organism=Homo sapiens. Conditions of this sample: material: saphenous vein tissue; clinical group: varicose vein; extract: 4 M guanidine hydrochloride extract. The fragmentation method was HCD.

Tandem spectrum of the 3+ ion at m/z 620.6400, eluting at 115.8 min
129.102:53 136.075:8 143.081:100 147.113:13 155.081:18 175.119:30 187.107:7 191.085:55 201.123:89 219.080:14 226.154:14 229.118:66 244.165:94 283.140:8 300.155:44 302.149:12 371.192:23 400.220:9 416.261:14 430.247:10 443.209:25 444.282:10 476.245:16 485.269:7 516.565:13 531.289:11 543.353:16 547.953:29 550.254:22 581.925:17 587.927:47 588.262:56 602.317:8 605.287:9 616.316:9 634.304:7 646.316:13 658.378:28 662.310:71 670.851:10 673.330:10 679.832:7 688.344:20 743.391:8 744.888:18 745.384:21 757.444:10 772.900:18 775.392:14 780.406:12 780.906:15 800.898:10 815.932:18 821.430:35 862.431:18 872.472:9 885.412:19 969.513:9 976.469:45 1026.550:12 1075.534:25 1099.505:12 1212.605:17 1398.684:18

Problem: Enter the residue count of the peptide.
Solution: Number of residues: 18.

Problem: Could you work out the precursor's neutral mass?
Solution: Mass (neutral) 1858.898 Da, computed as (m/z − 1.00728) × 3.

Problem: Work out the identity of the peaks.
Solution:
ion	m/z
y1-H2O	129.10
y1	147.11
a2	191.09
b2	219.08
y2-H2O	226.15
y2	244.17
PGF internal	302.15
PGFK internal	430.25
y4	444.28
y9^2+	485.27
y5	543.35
y16^3+	547.95
y6	658.38
y13^2+	670.85
y7	757.44
y15^2+	772.90
y16^2+	821.43
y8	872.47
y9	969.51
y10	1026.55
y12	1212.61

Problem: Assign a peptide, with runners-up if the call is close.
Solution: SMPGFKGEGPDVDVSLPK [fairly confident, 90%]